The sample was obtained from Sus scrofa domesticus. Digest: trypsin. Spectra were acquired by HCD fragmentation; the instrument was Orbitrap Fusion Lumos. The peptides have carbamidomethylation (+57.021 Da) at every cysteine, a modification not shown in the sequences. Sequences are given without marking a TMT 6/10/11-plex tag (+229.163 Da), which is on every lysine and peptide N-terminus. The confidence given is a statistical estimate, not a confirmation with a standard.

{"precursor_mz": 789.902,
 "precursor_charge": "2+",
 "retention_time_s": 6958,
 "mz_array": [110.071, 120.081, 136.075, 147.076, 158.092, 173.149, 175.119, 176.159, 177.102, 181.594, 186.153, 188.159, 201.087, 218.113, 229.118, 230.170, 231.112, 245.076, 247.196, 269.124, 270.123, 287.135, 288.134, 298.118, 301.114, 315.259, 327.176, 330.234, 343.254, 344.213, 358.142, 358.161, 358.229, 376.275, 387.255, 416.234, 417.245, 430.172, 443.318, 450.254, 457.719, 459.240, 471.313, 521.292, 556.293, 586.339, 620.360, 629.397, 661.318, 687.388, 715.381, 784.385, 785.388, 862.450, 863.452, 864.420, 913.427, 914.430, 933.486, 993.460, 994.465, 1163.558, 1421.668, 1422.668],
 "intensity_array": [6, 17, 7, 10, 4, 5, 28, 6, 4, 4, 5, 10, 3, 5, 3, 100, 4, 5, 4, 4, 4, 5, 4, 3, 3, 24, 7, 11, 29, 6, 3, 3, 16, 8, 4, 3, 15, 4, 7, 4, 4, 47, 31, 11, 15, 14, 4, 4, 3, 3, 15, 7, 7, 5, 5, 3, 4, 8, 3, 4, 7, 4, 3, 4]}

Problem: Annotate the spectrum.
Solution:
175.12 y1 +R
417.25 y3 +IE
864.42 y7
993.46 y8 +E
358.23 b1 +Q
471.31 b2 +I
586.34 b3 +D
715.38 b4 +E
862.45 b5 +F
933.49 b6 +A
158.09 y1-17
287.14 y2-17
330.23 a1
443.32 a2
687.39 a4
301.11 internal AND
358.16 internal IDE
120.08 Imm-F
230.17 intact tag
863.45 b5 13C

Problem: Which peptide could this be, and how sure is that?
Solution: QIDEFANDIER [99%]

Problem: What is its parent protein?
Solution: Dehydrogenase/reductase SDR family member 6 (BDH2, A0A8D1NLI5), residues 64 to 74.

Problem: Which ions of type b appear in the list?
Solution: b1, b2, b3, b4, b5 and b6.

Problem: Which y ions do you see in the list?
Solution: y1, y3, y7 and y8.

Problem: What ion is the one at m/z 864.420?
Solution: The peak at m/z 864.420 is assigned to y7, which represents the last 7 residues (FANDIER), charge 1+.